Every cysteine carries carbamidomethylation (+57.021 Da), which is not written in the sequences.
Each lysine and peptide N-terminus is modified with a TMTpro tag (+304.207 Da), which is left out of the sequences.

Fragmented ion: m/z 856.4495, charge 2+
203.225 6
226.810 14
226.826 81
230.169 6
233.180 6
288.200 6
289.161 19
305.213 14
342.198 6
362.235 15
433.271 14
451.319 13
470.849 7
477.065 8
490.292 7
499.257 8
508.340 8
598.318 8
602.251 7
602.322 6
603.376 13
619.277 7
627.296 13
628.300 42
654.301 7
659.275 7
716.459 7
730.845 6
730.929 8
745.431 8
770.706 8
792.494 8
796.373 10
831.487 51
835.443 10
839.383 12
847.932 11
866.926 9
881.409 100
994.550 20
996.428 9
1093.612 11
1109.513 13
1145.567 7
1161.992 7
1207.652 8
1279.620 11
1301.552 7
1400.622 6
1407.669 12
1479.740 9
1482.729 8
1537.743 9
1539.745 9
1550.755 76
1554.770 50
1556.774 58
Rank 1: GAGLLDYVNSENR (0.99)
Molecular formula: C67[13C]7H119N19[15N]2O25
Calculated mass: 1710.8862 Da
Bond coverage: 10 of 12
Neutral mass: 1710.884 Da
Ion assignments: 289.161 is y2, 305.213 is intact tag, 342.198 is int. LLD, 362.235 is b1, 433.271 is b2, 490.292 is b3, 602.251 is y5-NH3, 603.376 is b4, 619.277 is y5, 716.459 is b5, 831.487 is b6, 847.932 is precursor-NH3^2+, 881.409 is y7, 994.550 is b7, 996.428 is y8, 1093.612 is b8, 1109.513 is y9, 1207.652 is b9, 1279.620 is y11

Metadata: Cleavage enzyme: trypsin. Which instrument? Orbitrap Fusion Lumos.